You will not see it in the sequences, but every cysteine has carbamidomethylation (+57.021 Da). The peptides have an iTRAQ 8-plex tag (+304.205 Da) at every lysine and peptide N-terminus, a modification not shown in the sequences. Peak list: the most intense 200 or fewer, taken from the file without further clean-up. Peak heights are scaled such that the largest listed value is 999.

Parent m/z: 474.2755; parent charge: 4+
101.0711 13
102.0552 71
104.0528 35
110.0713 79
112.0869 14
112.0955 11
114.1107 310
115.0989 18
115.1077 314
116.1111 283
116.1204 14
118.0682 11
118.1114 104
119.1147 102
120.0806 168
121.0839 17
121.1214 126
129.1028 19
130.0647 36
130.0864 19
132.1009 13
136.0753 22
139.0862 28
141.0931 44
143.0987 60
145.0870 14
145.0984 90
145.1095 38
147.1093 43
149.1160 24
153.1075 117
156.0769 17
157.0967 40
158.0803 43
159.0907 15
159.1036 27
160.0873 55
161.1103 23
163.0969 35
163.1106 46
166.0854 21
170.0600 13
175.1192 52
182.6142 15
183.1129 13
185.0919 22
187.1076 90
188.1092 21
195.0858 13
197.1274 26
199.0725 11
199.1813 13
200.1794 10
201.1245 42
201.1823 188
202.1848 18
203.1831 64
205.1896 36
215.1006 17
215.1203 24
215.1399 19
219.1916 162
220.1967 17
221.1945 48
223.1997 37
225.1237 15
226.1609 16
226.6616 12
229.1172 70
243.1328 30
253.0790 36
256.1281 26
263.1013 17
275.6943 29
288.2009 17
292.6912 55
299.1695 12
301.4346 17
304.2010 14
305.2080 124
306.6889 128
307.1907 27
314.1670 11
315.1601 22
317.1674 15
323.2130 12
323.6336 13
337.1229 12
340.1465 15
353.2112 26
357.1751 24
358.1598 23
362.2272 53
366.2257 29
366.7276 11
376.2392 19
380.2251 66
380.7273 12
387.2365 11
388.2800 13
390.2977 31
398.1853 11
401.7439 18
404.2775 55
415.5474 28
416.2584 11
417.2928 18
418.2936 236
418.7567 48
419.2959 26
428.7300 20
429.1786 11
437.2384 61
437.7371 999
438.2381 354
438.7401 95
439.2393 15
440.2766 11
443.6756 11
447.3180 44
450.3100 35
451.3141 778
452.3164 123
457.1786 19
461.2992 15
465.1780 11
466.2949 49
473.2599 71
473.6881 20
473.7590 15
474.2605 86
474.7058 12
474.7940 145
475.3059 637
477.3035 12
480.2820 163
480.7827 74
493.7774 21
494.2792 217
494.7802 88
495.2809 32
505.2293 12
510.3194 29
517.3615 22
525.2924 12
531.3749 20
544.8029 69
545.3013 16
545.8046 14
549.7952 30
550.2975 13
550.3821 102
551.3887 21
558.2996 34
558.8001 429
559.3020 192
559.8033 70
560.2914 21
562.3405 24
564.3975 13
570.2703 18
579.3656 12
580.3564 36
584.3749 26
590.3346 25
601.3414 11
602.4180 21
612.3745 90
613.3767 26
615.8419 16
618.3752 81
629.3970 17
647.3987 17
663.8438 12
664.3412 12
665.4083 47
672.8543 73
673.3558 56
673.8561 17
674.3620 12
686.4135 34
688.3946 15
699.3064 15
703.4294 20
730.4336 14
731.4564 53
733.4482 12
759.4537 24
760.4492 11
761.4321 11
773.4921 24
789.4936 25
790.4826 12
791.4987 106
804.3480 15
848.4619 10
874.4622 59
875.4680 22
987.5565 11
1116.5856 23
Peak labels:
451.3141: y1 +K
226.1609: y1^2+
550.3821: y2 +V
275.6943: y2^2+
665.4083: y3 +D
418.2936: b1 +I
612.3745: b3 +GH
306.6889: b3^2+
380.2251: b4^2+ +F
874.4622: b5 +D
437.7371: b5^2+
987.5565: b6 +I
494.2792: b6^2+
1116.5856: b7 +E
558.8001: b7^2+
672.8543: b9^2+ +ID
647.3987: y3-H2O
428.7300: b5-H2O^2+
549.7952: b7-H2O^2+
663.8438: b9-H2O^2+
390.2977: a1
447.3180: a2
584.3749: a3
187.1076: internal DV-CO
195.0858: internal GH
215.1006: internal DV
225.1237: internal IE-H2O
229.1172: internal DI
243.1328: internal IE
263.1013: internal FD
340.1465: internal DIE-H2O
358.1598: internal DIE
457.1786: internal GHFD
505.2293: internal FDIE
102.0552: immonium E
110.0713: immonium H
305.2080: tag ion
114.1107: reporter
115.1077: reporter
116.1111: reporter
116.1204: reporter
118.1114: reporter
119.1147: reporter
121.1214: reporter
188.1092: internal DV-CO 13C
307.1907: b3^2+ 13C
380.7273: b4^2+ 13C
419.2959: b1 13C
438.2381: b5^2+ 13C
438.7401: b5^2+ 13C2
439.2393: b5^2+ 13C3
452.3164: y1 13C
494.7802: b6^2+ 13C
495.2809: b6^2+ 13C2
550.2975: b7-H2O^2+ 13C
551.3887: y2 13C
559.3020: b7^2+ 13C
559.8033: b7^2+ 13C2
613.3767: b3 13C
664.3412: b9-H2O^2+ 13C
673.3558: b9^2+ 13C
673.8561: b9^2+ 13C2
674.3620: b9^2+ 13C3
875.4680: b5 13C
Best candidate: IGHFDIEIDVK
Confidence: 99%
Modified residues: only the fixed ones
Formula: C73[13C]14H140N20[15N]2O24
Explained intensity: 57%
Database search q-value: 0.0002
Measured neutral mass: 1893.073 Da
Termini: one end was not made by the enzyme
Stretches of unproven order: G2-H3

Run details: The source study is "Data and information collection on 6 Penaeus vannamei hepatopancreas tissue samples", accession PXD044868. Sample species: Penaeus vannamei. Sample conditions: material: hepatopancreas; treatment: white spot syndrome virus infection; time: 12 h post infection. The digestion used trypsin. The data come from Q Exactive HF.